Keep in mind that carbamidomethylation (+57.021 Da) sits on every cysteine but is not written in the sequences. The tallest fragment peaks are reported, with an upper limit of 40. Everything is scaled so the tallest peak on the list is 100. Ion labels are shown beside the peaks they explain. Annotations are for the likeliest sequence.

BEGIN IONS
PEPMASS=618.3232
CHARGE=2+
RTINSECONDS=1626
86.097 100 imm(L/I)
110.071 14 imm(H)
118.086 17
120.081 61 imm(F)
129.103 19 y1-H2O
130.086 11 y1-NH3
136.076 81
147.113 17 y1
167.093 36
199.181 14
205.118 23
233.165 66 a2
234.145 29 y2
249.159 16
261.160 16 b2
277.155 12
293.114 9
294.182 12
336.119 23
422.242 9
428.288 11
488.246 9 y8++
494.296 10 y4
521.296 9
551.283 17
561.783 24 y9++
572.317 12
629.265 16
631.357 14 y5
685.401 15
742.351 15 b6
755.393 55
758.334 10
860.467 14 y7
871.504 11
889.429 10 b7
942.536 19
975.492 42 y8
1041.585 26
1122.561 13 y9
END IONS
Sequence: LFDTQHFISK, probability 99%
Formula: C58H86N14O16
Calculated mass: 1234.6346 Da
Mass error: -2.2 ppm
Cleavages seen: 8 of 9
Protein: HEAT repeat-containing protein 1 (HEATR1, Q9H583)
Residues: 2004-2013
Residues the ladder does not order: T4-Q5

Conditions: Sample organism: Homo sapiens. Conditions of this sample: run type: fraction series; strain: Hep3B; material: cells; health: hepatocellular carcinoma; method: Q Exactive, data-dependent LC-MS/MS; fraction: fraction 13. Peptide fragmentation: HCD.